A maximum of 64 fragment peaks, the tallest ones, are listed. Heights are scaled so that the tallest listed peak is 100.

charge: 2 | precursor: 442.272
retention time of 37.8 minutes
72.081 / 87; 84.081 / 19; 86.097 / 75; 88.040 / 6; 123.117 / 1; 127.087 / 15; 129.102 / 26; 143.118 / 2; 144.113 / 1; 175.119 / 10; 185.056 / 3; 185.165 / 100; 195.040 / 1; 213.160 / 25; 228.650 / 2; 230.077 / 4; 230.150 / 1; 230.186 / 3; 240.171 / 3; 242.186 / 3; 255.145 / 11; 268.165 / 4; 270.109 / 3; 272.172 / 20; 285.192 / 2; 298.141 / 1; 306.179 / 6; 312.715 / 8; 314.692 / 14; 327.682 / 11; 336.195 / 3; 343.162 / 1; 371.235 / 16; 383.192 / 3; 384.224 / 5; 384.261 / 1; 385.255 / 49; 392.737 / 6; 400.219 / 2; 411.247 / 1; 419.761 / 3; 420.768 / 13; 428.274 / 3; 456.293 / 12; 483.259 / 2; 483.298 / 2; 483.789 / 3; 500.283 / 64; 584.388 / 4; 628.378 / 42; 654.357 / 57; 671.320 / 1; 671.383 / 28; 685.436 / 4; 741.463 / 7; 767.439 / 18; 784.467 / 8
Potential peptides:
1. VLK[+43.0058]DLPR, 0.90
Formula: C39H70N12O11
Calculated monoisotopic mass: 882.5287 Da
Cleavages seen: 6 of 6
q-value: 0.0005
Protein: Pyruvate carboxylase, mitochondrial (PC, P11498)
Location: 967-973
Measured neutral mass: 882.529 Da
Order not shown by the fragments: none
Matched peaks: 175.119 is y1+, 272.172 is y2+, 385.255 is y3+, 500.283 is y4+, 671.383 is y5+, 336.195 is y5++, 784.467 is y6+, 392.737 is y6++, 213.160 is b2+, 384.261 is b3+, 255.145 is y2-NH3+, 483.259 is y4-NH3+, 654.357 is y5-NH3+, 327.682 is y5-NH3++, 767.439 is y6-NH3+, 384.224 is y6-NH3++, 185.165 is a2+, 285.192 is LK[+43.0058] internal, 400.219 is LK[+43.0058]D internal, 72.081 is imm. V, 86.097 is imm. L/I, 88.040 is imm. D

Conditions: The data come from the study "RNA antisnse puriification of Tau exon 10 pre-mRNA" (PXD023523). Sampled organism(s): Homo sapiens. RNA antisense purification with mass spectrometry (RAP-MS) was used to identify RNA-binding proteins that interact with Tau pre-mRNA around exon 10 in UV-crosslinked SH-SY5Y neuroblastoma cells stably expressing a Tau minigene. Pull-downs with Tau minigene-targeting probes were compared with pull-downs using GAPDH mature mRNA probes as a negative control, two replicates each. Sample conditions: strain: SH-SY5Y; material: cells; genotype: stably expressing Tau minigene; treatment: GAPDH mRNA probe pull-down (control); extract: RNA antisense purification after UV crosslinking. Protease: trypsin. Instrument: Q Exactive HF, HCD.